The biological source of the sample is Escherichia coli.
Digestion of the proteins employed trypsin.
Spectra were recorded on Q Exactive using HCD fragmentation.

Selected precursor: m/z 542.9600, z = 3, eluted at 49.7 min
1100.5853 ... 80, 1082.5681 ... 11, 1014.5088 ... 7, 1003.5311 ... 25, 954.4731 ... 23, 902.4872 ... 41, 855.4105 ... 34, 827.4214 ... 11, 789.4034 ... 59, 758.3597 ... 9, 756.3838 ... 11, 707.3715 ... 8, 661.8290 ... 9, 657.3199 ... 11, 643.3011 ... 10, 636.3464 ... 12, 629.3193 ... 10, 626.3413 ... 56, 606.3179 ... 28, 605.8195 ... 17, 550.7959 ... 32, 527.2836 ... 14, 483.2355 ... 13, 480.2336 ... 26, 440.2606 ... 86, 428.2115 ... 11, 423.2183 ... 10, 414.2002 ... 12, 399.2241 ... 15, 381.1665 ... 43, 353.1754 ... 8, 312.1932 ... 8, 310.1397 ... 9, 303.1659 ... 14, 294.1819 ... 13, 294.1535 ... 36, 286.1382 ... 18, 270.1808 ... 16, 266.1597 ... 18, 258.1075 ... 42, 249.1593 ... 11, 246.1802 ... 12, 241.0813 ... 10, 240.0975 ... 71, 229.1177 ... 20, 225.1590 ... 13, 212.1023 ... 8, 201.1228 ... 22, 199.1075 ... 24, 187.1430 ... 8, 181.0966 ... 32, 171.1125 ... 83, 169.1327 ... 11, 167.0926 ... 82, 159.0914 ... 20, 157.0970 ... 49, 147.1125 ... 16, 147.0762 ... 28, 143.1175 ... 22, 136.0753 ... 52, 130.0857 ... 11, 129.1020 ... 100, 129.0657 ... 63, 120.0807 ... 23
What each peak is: 129.1020 y1-H2O, 130.0857 y1-NH3, 136.0753 immonium Y, 143.1175 a2, 147.1125 y1, 157.0970 int. GV, 159.0914 immonium W, 171.1125 b2, 181.0966 int. PT-H2O, 199.1075 int. PT, 201.1228 int. VE-CO, 229.1177 int. VE, 240.0975 int. EQ-H2O, 246.1802 y2, 258.1075 int. EQ, 266.1597 int. H[Carbamidomethyl]V-CO, 270.1808 b3, 286.1382 int. GVE, 294.1535 int. H[Carbamidomethyl]V, 294.1819 int. PTL-H2O, 312.1932 int. PTL, 381.1665 int. WH[Carbamidomethyl], 399.2241 b4, 414.2002 int. GVEQ, 440.2606 y3, 480.2336 int. WH[Carbamidomethyl]V, 527.2836 b5, 550.7959 y8++, 605.8195 y9-H2O++, 606.3179 b6-H2O, 626.3413 y4, 643.3011 int. YWH[Carbamidomethyl]V, 707.3715 b7-H2O, 789.4034 y5, 855.4105 int. PTLYWH[Carbamidomethyl], 902.4872 y6, 1003.5311 y7, 1082.5681 y8-H2O, 1100.5853 y8
Rank 1: LGVEQPTLYWH[Carbamidomethyl]VK
Probability: 0.90
Theoretical neutral mass: 1625.8566 Da
Explained intensity: 75%
Backbone bonds with an ion: 11 of 12
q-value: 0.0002
Protein: Tetracycline repressor protein (tetR, F2WK53)
Measured neutral mass: 1625.858 Da
Order taken from the database: L1-G2